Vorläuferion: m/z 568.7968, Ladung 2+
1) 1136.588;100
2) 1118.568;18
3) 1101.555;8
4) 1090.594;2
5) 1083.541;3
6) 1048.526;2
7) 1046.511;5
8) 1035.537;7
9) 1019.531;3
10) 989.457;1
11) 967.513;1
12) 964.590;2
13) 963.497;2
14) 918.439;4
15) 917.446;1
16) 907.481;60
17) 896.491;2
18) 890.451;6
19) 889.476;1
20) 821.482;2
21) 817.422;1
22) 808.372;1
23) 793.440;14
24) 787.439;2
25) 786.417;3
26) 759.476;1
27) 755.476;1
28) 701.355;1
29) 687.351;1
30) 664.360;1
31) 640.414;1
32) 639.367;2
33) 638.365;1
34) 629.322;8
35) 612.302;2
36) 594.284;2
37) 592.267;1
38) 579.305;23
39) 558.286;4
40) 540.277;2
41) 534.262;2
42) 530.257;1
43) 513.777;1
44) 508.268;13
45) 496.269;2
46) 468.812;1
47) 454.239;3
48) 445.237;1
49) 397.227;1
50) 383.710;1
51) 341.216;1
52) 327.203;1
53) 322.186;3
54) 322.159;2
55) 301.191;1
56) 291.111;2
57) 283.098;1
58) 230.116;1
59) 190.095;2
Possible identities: {"TQNK[+86.0368]AWFR": "90%"}
Calculated monoisotopic mass: 1135.5774 Da
Error: +1.4 ppm
Matched intensity: 72%
Protein: Acid sphingomyelinase-like phosphodiesterase 3b (Smpdl3b, P58242)
Protein positions: 245-252
Organism: Mus musculus
Observed mass: 1135.579 Da
Order not shown by the fragments: F7-R8
Identified fragments: precursor 1136.588 | y6 907.481 | y4 579.305 | y5 793.440 | y3 508.268 | b5 629.322 | y7 1035.537 | y6-NH3 890.451 | b4 558.286 | y2 322.186 | y6^2 454.239 | b5-NH3 612.302 | b4-H2O 540.277 | y5^2 397.227 | b2 230.116

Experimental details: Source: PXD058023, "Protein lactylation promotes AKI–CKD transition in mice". The sample comes from Mus musculus. Recorded for this sample: material: kidney. Proteins were digested with trypsin. The peptides were measured on timsTOF Pro. Note that fragments of known charge are reported as if singly charged.